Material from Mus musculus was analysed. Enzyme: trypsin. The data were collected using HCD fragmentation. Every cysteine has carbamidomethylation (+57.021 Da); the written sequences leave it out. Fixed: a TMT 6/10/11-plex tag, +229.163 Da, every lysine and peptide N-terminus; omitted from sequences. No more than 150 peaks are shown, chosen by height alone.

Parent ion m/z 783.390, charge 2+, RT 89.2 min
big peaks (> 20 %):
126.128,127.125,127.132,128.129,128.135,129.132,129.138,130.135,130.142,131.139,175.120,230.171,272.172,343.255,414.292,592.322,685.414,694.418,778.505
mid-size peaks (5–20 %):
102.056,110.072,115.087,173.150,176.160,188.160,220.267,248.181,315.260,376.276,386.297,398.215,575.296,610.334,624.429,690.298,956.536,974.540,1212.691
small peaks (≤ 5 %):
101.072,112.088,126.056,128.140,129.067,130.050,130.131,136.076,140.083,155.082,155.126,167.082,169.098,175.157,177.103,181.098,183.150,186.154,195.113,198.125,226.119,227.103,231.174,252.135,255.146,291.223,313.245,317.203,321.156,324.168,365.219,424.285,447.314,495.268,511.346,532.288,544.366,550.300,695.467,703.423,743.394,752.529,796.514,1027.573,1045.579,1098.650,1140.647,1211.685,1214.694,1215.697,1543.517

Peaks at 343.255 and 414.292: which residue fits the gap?
The gap is 71.037, which matches alanine (A), residue mass 71.037.

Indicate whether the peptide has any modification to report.
Yes - phosphorylation on T6 and phosphorylation on S10.

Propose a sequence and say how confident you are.
1) LAPLAT(ph)PPGS(ph)PR, 99%

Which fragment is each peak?
Imm-R-NH3: 112.09
tag reporter: 126.13
tag reporter: 127.13
tag reporter: 127.13
tag reporter: 128.13
tag reporter: 128.14
tag reporter: 128.14
tag reporter: 129.13
tag reporter: 129.14
tag reporter: 130.13
tag reporter: 130.14
tag reporter: 130.14
tag reporter: 131.14
int(PG): 155.08
int(AP): 169.10
y1: 175.12
int(PP): 195.11
whole tag: 230.17
whole tag M+1: 231.17
int(PPG): 252.14
y2-NH3: 255.15
y2: 272.17
a1: 315.26
b1: 343.26
a2: 386.30
y4-H3PO4: 398.22
b2: 414.29
y5-H3PO4: 495.27
b3: 511.35
y6-H3PO4: 592.32
b4: 624.43
y6: 690.30
b5: 695.47
b6-H3PO4: 778.51